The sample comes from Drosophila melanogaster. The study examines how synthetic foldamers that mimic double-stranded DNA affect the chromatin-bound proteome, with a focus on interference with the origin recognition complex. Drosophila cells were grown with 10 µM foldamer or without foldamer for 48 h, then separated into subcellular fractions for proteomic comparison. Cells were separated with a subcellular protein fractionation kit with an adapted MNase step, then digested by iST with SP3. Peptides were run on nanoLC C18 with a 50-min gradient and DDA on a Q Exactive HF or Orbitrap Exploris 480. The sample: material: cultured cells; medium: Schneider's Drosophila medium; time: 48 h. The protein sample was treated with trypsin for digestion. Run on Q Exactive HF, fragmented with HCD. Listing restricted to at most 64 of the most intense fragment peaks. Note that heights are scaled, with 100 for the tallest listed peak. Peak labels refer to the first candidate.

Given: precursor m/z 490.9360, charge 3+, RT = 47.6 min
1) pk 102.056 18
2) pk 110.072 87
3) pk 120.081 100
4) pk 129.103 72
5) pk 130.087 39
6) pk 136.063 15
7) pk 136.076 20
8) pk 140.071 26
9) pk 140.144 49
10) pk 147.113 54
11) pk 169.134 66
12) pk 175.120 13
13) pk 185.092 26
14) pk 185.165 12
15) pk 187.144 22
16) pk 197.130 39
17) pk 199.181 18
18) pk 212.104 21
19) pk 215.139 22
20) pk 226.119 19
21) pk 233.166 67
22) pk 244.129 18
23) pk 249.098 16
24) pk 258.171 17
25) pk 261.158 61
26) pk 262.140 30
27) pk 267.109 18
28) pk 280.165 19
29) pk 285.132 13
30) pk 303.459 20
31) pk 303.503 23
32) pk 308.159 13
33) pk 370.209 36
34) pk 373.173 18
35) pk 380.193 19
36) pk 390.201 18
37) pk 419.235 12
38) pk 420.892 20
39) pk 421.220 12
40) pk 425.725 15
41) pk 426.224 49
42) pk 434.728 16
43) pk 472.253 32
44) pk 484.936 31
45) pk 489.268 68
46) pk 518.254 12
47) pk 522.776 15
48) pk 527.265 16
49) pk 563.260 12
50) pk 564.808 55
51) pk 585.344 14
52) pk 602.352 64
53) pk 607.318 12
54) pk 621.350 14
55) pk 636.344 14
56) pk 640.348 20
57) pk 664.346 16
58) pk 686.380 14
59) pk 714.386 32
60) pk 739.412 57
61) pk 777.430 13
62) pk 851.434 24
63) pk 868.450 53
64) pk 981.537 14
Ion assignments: y1 +K (147.113) | y2 +D (262.140) | y3 +Q (390.201) | y4 +V (489.268) | y5 +I (602.352) | y6 +H (739.412) | y6++ (370.209) | y7 +E (868.450) | y7++ (434.728) | y8 +I (981.537) | y9++ +F (564.808) | y10++ +L (621.350) | y1-H2O (129.103) | y1-NH3 (130.087) | y2-H2O (244.129) | y3-NH3 (373.173) | y7-H2O++ (425.725) | b2-H2O (212.104) | b4-H2O (472.253) | b5-H2O (585.344) | b6-H2O (714.386) | b7-H2O++ (426.224) | p-H2O+++ (484.936) | internal TL-CO (187.144) | internal TL-H2O (197.130) | internal TL (215.139) | internal LF-CO (233.166) | internal EH-H2O (249.098) | internal LF (261.158) | internal EH (267.109) | internal IEH (380.193) | internal FIEH (527.265) | immonium E (102.056) | immonium H (110.072) | immonium F (120.081)
Best candidate: QTLFIEHIVQDK
Probability correct: 99%
Close rivals: n/a
Modified residues: none | Elemental formula: C67H107N17O20 | Theoretical neutral mass: 1469.7878 Da | Error: -1.1 ppm | Backbone bonds with an ion: 10 of 11